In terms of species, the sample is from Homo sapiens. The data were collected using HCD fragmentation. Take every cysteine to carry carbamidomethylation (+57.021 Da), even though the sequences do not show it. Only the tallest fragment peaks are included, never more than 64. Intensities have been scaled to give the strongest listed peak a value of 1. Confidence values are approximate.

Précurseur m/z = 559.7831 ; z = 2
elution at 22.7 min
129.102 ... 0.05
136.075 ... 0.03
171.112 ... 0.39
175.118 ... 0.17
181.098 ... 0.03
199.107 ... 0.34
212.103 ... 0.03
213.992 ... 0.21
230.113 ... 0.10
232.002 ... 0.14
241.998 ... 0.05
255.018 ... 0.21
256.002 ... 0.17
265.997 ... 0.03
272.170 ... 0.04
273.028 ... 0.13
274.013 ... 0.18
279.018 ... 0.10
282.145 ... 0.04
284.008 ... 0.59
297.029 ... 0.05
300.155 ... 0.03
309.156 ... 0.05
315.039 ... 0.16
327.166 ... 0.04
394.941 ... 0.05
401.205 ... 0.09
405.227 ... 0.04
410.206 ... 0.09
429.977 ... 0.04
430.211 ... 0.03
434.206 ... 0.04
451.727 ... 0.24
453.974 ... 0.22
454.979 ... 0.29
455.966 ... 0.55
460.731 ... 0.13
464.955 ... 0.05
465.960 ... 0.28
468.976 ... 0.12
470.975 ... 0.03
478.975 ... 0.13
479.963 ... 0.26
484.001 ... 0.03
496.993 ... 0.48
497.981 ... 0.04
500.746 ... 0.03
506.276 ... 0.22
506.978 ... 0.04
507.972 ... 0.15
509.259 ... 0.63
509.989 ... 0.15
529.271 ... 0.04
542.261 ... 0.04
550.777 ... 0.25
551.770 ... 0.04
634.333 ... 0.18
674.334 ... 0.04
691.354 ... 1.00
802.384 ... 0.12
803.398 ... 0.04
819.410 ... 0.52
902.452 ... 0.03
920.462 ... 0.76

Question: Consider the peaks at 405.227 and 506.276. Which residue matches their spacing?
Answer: The two peaks differ by 101.049; this matches threonine (T), residue mass 101.048.

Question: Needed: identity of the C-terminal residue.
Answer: Residue: arginine (R).

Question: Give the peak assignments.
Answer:
| m/z | ion |
|---|---|
| 175.118 | y1 +R |
| 405.227 | y3 +MV |
| 506.276 | y4 +T |
| 634.333 | y5 +Q |
| 691.354 | y6 +G |
| 819.410 | y7 +Q |
| 410.206 | y7++ |
| 920.462 | y8 +T |
| 460.731 | y8++ |
| 509.259 | y9++ +P |
| 199.107 | b2 +TP |
| 300.155 | b3 +T |
| 309.156 | y5-NH3++ |
| 802.384 | y7-NH3 |
| 401.205 | y7-H2O++ |
| 902.452 | y8-H2O |
| 451.727 | y8-H2O++ |
| 500.746 | y9-NH3++ |
| 181.098 | b2-H2O |
| 282.145 | b3-H2O |
| 171.112 | a2 |
| 550.777 | precursor-H2O++ |
| 212.103 | internal-TQ-H2O |
| 230.113 | internal-TQ |
| 327.166 | internal-PTQ |

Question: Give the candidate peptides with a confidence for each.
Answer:
1. TPTQGQTMVR: 99%

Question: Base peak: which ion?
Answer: The signal at m/z 691.354 corresponds to y6, namely the last 6 residues (GQTMVR), charge 1+.

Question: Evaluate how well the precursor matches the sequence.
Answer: A theoretical m/z of 559.7848 puts the error at -3.0 ppm.

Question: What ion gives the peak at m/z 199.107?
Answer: m/z 199.107 represents b2, namely the first 2 residues (TP), charge 1+.